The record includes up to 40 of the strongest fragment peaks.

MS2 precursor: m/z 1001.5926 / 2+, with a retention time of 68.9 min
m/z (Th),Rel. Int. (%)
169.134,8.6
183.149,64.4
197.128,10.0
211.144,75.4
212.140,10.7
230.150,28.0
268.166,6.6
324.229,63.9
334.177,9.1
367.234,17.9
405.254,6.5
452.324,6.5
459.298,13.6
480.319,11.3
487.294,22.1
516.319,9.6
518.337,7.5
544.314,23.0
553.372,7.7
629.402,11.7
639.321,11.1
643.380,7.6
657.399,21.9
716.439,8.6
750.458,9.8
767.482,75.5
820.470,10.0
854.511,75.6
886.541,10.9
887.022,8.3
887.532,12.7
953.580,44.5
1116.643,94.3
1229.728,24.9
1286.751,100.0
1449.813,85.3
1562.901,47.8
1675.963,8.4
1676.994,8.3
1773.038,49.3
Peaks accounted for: [(767.482, "y7"), (854.511, "y8 +S"), (953.580, "y9 +V"), (1116.643, "y10 +Y"), (1229.728, "y11 +I"), (1286.751, "y12 +G"), (1449.813, "y13 +Y"), (1562.901, "y14 +L"), (1773.038, "y16 +PI"), (887.022, "y16^2+"), (230.150, "b2 +TK"), (553.372, "b5 +PIL"), (716.439, "b6 +Y"), (886.541, "b8 +GI"), (750.458, "y7-17"), (212.140, "b2-18"), (169.134, "int(PV-28)"), (183.149, "int(PI-28)"), (197.128, "int(PV)"), (211.144, "int(PI)"), (324.229, "int(PIL)"), (334.177, "int(LYG)"), (452.324, "int(KPIL)"), (487.294, "int(PILY)"), (544.314, "int(PILYG)"), (657.399, "int(PILYGI)")]
Candidate peptides: {"TKPILYGIYVSPPVRSVL": "99%"}
Modifications: none; Elemental formula: C96H156N22O24; Calculated mass: 2001.1663 Da; Precursor mass error: +2.2 ppm; Matched intensity: 87%; Bonds covered: 9 of 17; Protein: Uncharacterized protein (HERILL_LOCUS6133, A0A7R8ULN6); Observed mass: 2001.171 Da; Residues the ladder does not order: T1-K2, P3-I4, P12-L18

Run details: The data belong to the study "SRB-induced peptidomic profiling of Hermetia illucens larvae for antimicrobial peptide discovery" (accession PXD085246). Origin (species): Hermetia illucens. Sample conditions: material: whole larvae; time: fifth-instar larvae, 24 h after challenge; treatment: untreated control; extract: 8 M urea lysate, ultrafiltration filtrate (peptides). The analysis was done without digesting the sample with a protease. Acquisition: HCD on Q Exactive HF-X.